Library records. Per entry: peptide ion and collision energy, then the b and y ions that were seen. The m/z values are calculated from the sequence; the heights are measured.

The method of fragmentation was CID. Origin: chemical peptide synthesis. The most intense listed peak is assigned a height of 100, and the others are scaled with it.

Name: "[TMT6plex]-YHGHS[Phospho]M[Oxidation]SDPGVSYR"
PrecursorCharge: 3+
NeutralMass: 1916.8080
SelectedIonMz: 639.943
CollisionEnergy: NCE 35
mz: [338.182,339.682,362.690,393.234,397.196,425.214,446.189,514.229,524.283,530.292,563.223,581.304,587.314,597.728,620.736,666.258,678.357,694.769,724.373,747.308,763.298,793.384,872.355,880.416,891.371,1027.451,1194.450]
relInt: [1.0,3.0,10.0,2.0,14.0,5.0,1.0,2.0,2.0,12.0,16.0,8.0,9.0,2.0,37.0,1.0,100.0,3.0,8.0,3.0,1.0,11.0,4.0,7.0,5.0,2.0,1.0]
label: ["y2+","y6++","b4++","b1+","y7++","y3+","b5++","y9++","y4+","b2+","b7++","y5+","b3+","y10++","b8++","y11++","y6+","y12++","b4+","b11++","y13++","y7+","b13++","y8+","b5+","y9+","y10+"]

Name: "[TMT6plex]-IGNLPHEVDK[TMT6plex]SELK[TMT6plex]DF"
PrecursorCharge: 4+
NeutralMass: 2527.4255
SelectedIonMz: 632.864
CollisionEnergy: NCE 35
mz: [343.254,376.231,400.276,431.261,440.753,480.610,495.782,513.633,514.319,521.308,545.316,550.319,556.647,593.333,602.830,627.403,638.371,662.897,672.379,710.393,720.411,724.456,729.400,750.114,751.455,769.945,781.459,788.456,824.975,834.466,861.514,880.498,889.496,902.996,951.522,967.530]
relInt: [2.5,1.2,2.5,32.5,1.2,1.2,41.3,3.8,50.0,12.5,11.2,8.8,6.2,32.5,25.0,8.8,6.2,50.0,2.5,3.8,36.3,5.0,6.2,2.5,31.2,88.8,1.2,6.2,15.0,100.0,3.8,3.8,3.8,46.2,20.0,6.2]
label: ["b1+","y4++","b2+","b6++","y5++","y8+++","b7++","y9+++","b3+","b10+++","b8++","b11+++","y10+++","b12+++","b9++","b4+","y3+","y7++","y13+++","y14+++","y8++","b5+","y15+++","b14+++","y4+","y9++","b10++","b15+++","b11++","y10++","b6+","y5+","b12++","y11++","y12++","y6+"]

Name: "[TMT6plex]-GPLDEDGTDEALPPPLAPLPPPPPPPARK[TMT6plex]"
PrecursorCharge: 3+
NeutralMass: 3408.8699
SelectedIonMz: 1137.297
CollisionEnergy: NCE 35
mz: [376.276,447.790,496.316,544.843,593.369,612.355,641.895,698.437,741.398,746.964,782.482,797.519,856.425,887.551,894.572,936.077,984.603,991.625,1014.494,1041.146,1076.664,1088.678,1129.521,1185.731,1258.564,1277.733,1282.783,1329.601,1395.867,1399.768,1442.685,1492.920,1539.738,1563.957,1774.094,1846.927,1871.147,1917.964,1968.200]
relInt: [1.0,7.0,8.0,26.0,7.0,5.0,40.0,1.0,2.0,7.0,3.0,2.0,8.0,1.0,5.0,4.0,100.0,6.0,2.0,3.0,1.0,9.0,2.0,12.0,2.0,9.0,41.0,7.0,1.0,6.0,99.0,23.0,4.0,3.0,2.0,2.0,3.0,8.0,4.0]
label: ["y1+","y6++","y7++","y8++","y9++","b4+","y10++","y11++","b5+","y12++","y13++","y5+","b6+","y15++","y6+","y16++","y17++","y7+","b8+","y18++","y19++","y8+","b9+","y9+","b10+","y23++","y10+","b11+","y11+","y25++","b12+","y12+","b13+","y13+","y15+","b16+","y16+","b17+","y17+"]

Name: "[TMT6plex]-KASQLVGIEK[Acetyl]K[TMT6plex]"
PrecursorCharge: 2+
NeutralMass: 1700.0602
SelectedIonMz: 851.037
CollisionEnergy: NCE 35
mz: [376.276,428.776,429.302,457.287,513.829,529.345,546.381,644.393,663.403,672.408,675.424,757.477,788.508,913.567,1026.651,1057.682,1155.693,1325.799,1343.810]
relInt: [81.0,10.0,2.0,14.0,5.0,2.0,100.0,6.0,3.0,12.0,8.0,9.0,7.0,5.0,5.0,25.0,45.0,39.0,7.0]
label: ["y1+","b6++","b2+","b7++","b8++","y7++","y2+","b4+","b10++","y10++","y3+","b5+","y4+","b7+","b8+","y7+","b9+","b10+","y10+"]

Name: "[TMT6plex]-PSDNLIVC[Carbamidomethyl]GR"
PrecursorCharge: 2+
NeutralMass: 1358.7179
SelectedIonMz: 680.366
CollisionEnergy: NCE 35
mz: [232.140,302.665,359.207,392.171,414.255,416.229,473.742,491.239,517.258,529.282,604.324,643.325,717.408,756.409,831.451,869.493,946.477,968.561,1033.510,1128.592,1185.614]
relInt: [2.0,2.0,2.0,5.0,5.0,1.0,9.0,7.0,2.0,98.0,10.0,13.0,9.0,31.0,100.0,30.0,6.0,24.0,6.0,4.0,14.0]
label: ["y2+","y5++","y6++","y3+","b2+","y7++","y8++","y4+","y9++","b3+","y5+","b4+","y6+","b5+","y7+","b6+","y8+","b7+","y9+","b8+","b9+"]

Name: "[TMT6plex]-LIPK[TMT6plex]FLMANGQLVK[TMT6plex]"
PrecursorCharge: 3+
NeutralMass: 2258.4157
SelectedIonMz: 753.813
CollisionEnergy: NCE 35
mz: [343.254,358.747,376.276,455.828,456.338,475.344,479.798,529.362,545.318,553.391,585.904,588.428,601.860,651.425,675.394,686.943,716.487,743.965,772.475,773.508,836.505,854.023,887.551,893.047,902.550,910.649,942.581,958.588,1057.717,1089.629,1170.802,1202.713,1301.842,1349.781,1372.879,1543.943]
relInt: [27.0,2.0,41.0,7.0,36.0,26.0,1.0,24.0,2.0,2.0,47.0,27.0,5.0,31.0,8.0,25.0,25.0,31.0,18.0,22.0,56.0,4.0,22.0,46.0,100.0,4.0,29.0,36.0,4.0,11.0,3.0,4.0,3.0,8.0,1.0,1.0]
label: ["b1+","y4++","y1+","b4++","b2+","y2+","y7++","b5++","y8++","b3+","b6++","y3+","y9++","b7++","y10++","b8++","y4+","b9++","b10++","y5+","b11++","y11++","y6+","b12++","y12++","b4+","b13++","y7+","b5+","y8+","b6+","y9+","b7+","y10+","b8+","b10+"]

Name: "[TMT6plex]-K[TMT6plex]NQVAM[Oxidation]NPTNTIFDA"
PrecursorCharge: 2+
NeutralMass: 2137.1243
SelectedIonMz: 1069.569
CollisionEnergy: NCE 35
mz: [587.428,630.860,701.471,729.911,786.932,829.530,837.456,878.425,893.998,928.598,967.532,999.635,1025.046,1146.671,1210.541,1260.714,1458.814,1572.857]
relInt: [6.5,8.7,4.3,10.9,37.0,10.9,43.5,15.2,30.4,23.9,50.0,17.4,100.0,13.0,4.3,30.4,2.2,4.3]
label: ["b1+","b7++","b2+","b9++","b10++","b3+","b11++","y8+","b12++","b4+","b13++","b5+","b14++","b6+","y11+","b7+","b9+","b10+"]

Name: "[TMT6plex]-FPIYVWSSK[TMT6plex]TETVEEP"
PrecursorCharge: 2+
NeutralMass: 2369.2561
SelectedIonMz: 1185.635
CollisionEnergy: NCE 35
mz: [377.239,473.224,587.375,750.439,761.385,783.958,834.482,849.507,899.003,949.527,999.061,1035.587,1063.582,1122.619,1128.104,1209.651,1248.652,1335.684,1521.763,1566.908,1620.832,1783.895,1994.032]
relInt: [3.0,1.0,3.0,7.0,1.0,3.0,4.0,8.0,7.0,16.0,14.0,3.0,32.0,5.0,100.0,1.0,2.0,3.0,8.0,2.0,3.0,2.0,5.0]
label: ["b1+","y4+","b3+","b4+","y11++","b9++","b10++","b5+","b11++","b12++","b13++","b6+","b14++","b7+","b15++","b8+","y9+","y10+","y11+","b9+","y12+","y13+","y15+"]

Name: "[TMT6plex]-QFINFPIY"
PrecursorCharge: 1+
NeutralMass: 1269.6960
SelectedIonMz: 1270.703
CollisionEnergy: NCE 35
mz: [358.229,505.297,618.381,732.424,879.493,976.545,1089.629]
relInt: [1.0,11.0,17.0,49.0,100.0,5.0,34.0]
label: ["b1+","b2+","b3+","b4+","b5+","b6+","b7+"]

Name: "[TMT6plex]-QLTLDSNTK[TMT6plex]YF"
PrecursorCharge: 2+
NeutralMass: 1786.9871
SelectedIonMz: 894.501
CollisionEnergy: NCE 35
mz: [358.229,471.313,552.282,572.361,608.824,659.348,685.445,686.407,715.890,730.430,787.455,800.472,811.961,887.504,901.498,988.530,1001.547,1102.594,1103.557,1216.641,1317.689,1430.773]
relInt: [10.8,9.6,1.2,9.6,1.2,2.4,6.0,6.0,1.2,60.3,4.8,36.1,100.0,3.6,1.2,31.3,2.4,2.4,12.0,6.0,9.6,7.2]
label: ["b1+","b2+","y7++","b3+","y8++","y9++","b4+","y3+","y10++","b9++","y4+","b5+","b10++","b6+","y5+","y6+","b7+","b8+","y7+","y8+","y9+","y10+"]